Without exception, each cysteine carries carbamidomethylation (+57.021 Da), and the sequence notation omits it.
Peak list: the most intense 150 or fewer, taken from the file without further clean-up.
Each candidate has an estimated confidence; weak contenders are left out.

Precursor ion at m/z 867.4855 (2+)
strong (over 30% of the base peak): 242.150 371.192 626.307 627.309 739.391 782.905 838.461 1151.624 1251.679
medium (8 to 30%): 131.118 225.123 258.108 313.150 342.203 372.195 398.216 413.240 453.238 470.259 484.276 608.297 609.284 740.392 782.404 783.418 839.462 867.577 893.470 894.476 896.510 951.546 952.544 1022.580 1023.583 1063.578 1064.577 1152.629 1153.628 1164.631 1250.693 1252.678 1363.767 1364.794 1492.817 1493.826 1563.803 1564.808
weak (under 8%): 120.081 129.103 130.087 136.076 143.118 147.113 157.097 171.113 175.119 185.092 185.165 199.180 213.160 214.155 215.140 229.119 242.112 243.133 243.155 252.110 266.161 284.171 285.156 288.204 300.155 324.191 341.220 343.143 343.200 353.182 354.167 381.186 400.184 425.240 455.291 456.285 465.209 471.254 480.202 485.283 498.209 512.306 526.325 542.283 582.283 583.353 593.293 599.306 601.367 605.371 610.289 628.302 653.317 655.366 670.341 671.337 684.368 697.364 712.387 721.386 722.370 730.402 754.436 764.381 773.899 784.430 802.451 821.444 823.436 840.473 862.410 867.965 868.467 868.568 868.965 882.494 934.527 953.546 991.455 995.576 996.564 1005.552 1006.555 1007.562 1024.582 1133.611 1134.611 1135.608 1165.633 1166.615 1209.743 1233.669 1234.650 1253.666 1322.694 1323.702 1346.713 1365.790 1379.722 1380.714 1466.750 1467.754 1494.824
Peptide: IQELVEAIVLPMNHK (99%)
Modified residues: none
Calculated monoisotopic mass: 1732.9546 Da
Matched intensity: 61%
Precursor neutral mass: 1732.956 Da
Residues whose order the peaks leave open: I1-Q2, P11-M12
Labelled peaks: 129.103 is y1-18; 130.087 is y1-17; 147.113 is y1; 185.165 is internal LV-28; 213.160 is internal LV; 214.155 is a2; 215.140 is internal EL-28; 225.123 is b2-17; 229.119 is internal VE; 242.150 is b2; 243.133 is internal EL; 243.155 is b2 13C; 252.110 is internal NH; 258.108 is internal QE; 266.161 is y2-18; 284.171 is y2; 300.155 is internal VEA; 324.191 is internal ELV-18; 342.203 is internal ELV; 343.143 is internal PMN; 343.200 is a3; 353.182 is b3-18; 354.167 is b3-17; 371.192 is b3; 372.195 is b3 13C; 381.186 is y3-17; 398.216 is y3; 413.240 is internal LVEA; 456.285 is a4; 470.259 is internal QELV; 480.202 is internal PMNH; 484.276 is b4; 485.283 is b4 13C; 609.284 is y5-17; 610.289 is y5-17 13C; 626.307 is y5; 627.309 is y5 13C; 712.387 is b6; 722.370 is y6-17; 739.391 is y6; 740.392 is y6 13C; 783.418 is b7; 838.461 is y7; 839.462 is y7 13C; 896.510 is b8; 951.546 is y8; 952.544 is y8 13C; 953.546 is y8 13C2; 995.576 is b9; 1005.552 is y9-17; 1022.580 is y9; 1023.583 is y9 13C; 1024.582 is y9 13C2; 1133.611 is y10-18; 1134.611 is y10-18 13C; 1135.608 is y10-18 13C2; 1151.624 is y10; 1152.629 is y10 13C; 1153.628 is y10 13C2; 1233.669 is y11-17; 1250.693 is y11; 1363.767 is y12; 1492.817 is y13; 1493.826 is y13 13C; 1494.824 is y13 13C2

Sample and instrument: Sample species: Homo sapiens. The sample: run type: fraction series; strain: Hep3B; material: cells; health: hepatocellular carcinoma; method: Q Exactive, data-dependent LC-MS/MS; fraction: fraction 18. Ions fragmented via HCD.